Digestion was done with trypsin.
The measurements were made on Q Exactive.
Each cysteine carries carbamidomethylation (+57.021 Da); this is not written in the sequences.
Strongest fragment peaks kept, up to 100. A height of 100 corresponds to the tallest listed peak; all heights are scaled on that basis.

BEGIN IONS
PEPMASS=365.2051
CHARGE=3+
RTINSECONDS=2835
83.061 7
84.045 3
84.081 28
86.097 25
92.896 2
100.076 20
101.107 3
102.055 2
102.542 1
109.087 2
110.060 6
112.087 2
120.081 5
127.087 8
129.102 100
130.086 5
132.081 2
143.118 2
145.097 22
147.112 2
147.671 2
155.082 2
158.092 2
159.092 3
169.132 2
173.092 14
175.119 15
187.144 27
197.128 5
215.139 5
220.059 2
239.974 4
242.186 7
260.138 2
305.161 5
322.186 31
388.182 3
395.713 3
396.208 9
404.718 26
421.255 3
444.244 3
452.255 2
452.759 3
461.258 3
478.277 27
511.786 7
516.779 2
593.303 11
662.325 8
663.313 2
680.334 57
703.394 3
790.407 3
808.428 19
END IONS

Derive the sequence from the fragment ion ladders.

Precursor neutral mass is 1092.593 Da (m/z 365.2051, charge state 3+).

y series, read from the C-terminus, starting from water plus a proton (19.018):
y1 175.119: +156.101 = R
y2 322.186: +147.067 = F
y3 421.255: +99.069 = V
y4 478.277: +57.022 = G
y5 593.303: +115.026 = D
y6 680.334: +87.031 = S
y7 808.428: +128.094 = K
Final y -> MH+: 285.17 = an unresolved gap

These steps get as far as <285.17>KSDGVFR, leaving the gaps open.

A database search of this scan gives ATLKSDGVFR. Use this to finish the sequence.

ATL weighs 285.169, for the gap of 285.17.
Peptide mass: 1092.593 Da (calculated).

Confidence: 99%
Peaks accounted for:
* 84.08 = imm. K-NH3
* 86.10 = imm. L/I
* 101.11 = imm. K
* 112.09 = imm. R-NH3
* 120.08 = imm. F
* 145.10 = a2
* 155.08 = b2-H2O
* 158.09 = y1-NH3
* 173.09 = b2
* 175.12 = y1
* 187.14 = int. TL-CO
* 197.13 = int. TL-H2O
* 215.14 = int. TL
* 242.19 = int. LK
* 305.16 = y2-NH3
* 322.19 = y2
* 388.18 = int. KSDG
* 395.71 = y7-H2O^2
* 396.21 = y7-NH3^2
* 404.72 = y7^2
* 421.26 = y3
* 444.24 = int. LKSD
* 452.26 = y8-H2O^2
* 461.26 = y8^2
* 478.28 = y4
* 511.79 = y9^2
* 593.30 = y5
* 662.33 = y6-H2O
* 663.31 = y6-NH3
* 680.33 = y6
* 808.43 = y7